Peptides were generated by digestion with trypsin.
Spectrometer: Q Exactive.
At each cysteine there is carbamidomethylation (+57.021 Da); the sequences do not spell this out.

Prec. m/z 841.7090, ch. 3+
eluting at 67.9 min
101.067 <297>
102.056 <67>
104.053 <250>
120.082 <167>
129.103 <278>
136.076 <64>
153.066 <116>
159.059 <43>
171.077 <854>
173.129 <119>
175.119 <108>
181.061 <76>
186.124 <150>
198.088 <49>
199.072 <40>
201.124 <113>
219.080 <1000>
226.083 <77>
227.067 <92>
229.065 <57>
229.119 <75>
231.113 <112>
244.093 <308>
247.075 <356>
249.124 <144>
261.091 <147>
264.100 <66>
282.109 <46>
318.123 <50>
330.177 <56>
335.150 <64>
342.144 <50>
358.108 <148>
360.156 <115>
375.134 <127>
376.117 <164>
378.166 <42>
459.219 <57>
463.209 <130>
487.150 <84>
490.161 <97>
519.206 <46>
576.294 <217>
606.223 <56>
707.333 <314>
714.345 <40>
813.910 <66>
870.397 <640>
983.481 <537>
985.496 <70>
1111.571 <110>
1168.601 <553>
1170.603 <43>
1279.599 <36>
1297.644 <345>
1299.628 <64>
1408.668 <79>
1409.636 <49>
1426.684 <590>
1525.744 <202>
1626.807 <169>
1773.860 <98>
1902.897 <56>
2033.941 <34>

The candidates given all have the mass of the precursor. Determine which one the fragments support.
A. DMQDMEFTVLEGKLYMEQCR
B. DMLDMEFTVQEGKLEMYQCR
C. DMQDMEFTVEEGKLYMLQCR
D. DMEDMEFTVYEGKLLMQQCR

DMQDMEFTVEEGKLYMLQCR, option C. b and y ions with a match: 13 for A, 6 for B, 20 for C and 5 for D.

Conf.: 0.99
Assigned peaks: 102.056 imm E; 104.053 imm M; 120.082 imm F; 136.076 imm Y; 173.129 int. TV-28; 175.119 y1; 186.124 int. GK; 201.124 int. TV; 219.080 a2; 229.065 b2-18; 229.119 int. VE; 231.113 int. FT-18; 244.093 int. QD; 247.075 b2; 249.124 int. FT; 261.091 int. ME; 318.123 y2-17; 335.150 y2; 358.108 b3-17; 360.156 int. EFT-18; 375.134 b3; 376.117 int. DME; 378.166 int. EFT; 463.209 y3; 490.161 b4; 576.294 y4; 707.333 y5; 813.910 y13^2; 870.397 y6; 983.481 y7; 1111.571 y8; 1168.601 y9; 1297.644 y10; 1408.668 y11-18; 1426.684 y11; 1525.744 y12; 1626.807 y13; 1773.860 y14; 1902.897 y15; 2033.941 y16